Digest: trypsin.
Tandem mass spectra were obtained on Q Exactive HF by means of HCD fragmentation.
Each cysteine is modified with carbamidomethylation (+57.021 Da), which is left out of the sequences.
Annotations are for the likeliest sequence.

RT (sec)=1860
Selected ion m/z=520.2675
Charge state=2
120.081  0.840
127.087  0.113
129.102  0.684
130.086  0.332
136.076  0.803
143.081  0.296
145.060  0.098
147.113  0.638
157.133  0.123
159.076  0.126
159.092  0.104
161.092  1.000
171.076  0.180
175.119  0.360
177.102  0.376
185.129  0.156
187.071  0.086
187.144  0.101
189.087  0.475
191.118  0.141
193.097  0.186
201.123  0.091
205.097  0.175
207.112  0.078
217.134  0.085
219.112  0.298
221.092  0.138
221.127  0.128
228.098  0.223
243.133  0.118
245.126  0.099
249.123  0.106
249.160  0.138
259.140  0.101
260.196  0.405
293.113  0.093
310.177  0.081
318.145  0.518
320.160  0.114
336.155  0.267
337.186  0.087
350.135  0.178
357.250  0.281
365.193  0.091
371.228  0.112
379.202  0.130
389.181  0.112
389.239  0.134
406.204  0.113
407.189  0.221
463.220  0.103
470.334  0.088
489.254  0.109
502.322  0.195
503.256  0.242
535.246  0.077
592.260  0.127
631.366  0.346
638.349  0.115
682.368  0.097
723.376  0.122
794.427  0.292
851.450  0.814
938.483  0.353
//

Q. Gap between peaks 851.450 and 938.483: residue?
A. The distance between the peaks is 87.033, which fits the residue mass of serine (S), 87.032.

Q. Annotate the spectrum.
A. 147.11 y1 +K; 260.20 y2 +L; 389.24 y3 +E; 502.32 y4 +L; 631.37 y5 +E; 794.43 y6 +Y; 851.45 y7 +G; 938.48 y8 +S; 189.09 b2 +TS; 129.10 y1-H2O; 130.09 y1-NH3; 371.23 y3-H2O; 171.08 b2-H2O; 228.10 b3-H2O; 161.09 a2; 145.06 internal SG; 193.10 internal GY-CO; 221.09 internal GY; 243.13 internal EL; 293.11 internal YE; 350.14 internal GYE; 463.22 internal GYEL; 136.08 imm. Y

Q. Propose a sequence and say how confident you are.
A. TSGYELELK
Confidence: 99%
Competing matches: nothing close

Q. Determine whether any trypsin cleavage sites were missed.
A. No.

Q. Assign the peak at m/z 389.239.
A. The peak at m/z 389.239 is assigned to y3, which represents the last 3 residues (ELK), charge 1+.

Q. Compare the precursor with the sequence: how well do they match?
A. That is an error of -2.8 ppm, since the calculated m/z is 520.2689.

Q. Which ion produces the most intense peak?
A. Peak at m/z 161.092, assigned a2: the first 2 residues (TS), charge 1+, minus CO.